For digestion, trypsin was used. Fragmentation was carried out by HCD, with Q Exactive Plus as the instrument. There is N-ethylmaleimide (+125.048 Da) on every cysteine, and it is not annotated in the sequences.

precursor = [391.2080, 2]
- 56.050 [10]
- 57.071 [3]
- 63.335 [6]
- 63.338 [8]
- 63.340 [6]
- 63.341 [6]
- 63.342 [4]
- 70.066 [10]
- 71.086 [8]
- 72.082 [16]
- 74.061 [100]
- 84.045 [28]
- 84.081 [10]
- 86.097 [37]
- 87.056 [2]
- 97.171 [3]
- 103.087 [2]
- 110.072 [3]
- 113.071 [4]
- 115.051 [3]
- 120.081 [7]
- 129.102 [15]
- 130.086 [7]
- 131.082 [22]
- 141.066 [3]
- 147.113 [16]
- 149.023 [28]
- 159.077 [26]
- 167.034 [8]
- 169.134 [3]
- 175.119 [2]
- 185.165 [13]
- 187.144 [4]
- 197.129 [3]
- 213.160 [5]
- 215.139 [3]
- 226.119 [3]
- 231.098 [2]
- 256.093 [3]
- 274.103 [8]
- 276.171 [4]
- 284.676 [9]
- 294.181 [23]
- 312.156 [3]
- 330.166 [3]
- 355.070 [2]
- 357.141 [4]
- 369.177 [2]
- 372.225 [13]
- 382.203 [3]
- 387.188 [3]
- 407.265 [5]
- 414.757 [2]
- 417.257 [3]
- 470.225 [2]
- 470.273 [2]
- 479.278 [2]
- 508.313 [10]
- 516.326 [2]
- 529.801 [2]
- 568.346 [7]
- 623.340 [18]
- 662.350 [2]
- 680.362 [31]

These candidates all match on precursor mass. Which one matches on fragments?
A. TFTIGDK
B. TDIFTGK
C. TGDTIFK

Option C, TGDTIFK. Per candidate, the matched b and y ions number 2 for A, 3 for B and 8 for C.

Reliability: 99%
Annotation: a1 (74.06) | imm. K-17 (84.08) | imm. L/I (86.10) | imm. F (120.08) | y1-18 (129.10) | y1-17 (130.09) | a2 (131.08) | b2-18 (141.07) | y1 (147.11) | b2 (159.08) | int(TI-28) (187.14) | int(TI-18) (197.13) | int(TI) (215.14) | b3-18 (256.09) | b3 (274.10) | y2-18 (276.17) | y2 (294.18) | int(DTI-18) (312.16) | int(DTI) (330.17) | b4-18 (357.14) | precursor-18^2+ (382.20) | int(GDTI) (387.19) | y3 (407.27) | b5-18 (470.23) | y4 (508.31) | y5 (623.34) | y6-18 (662.35) | y6 (680.36)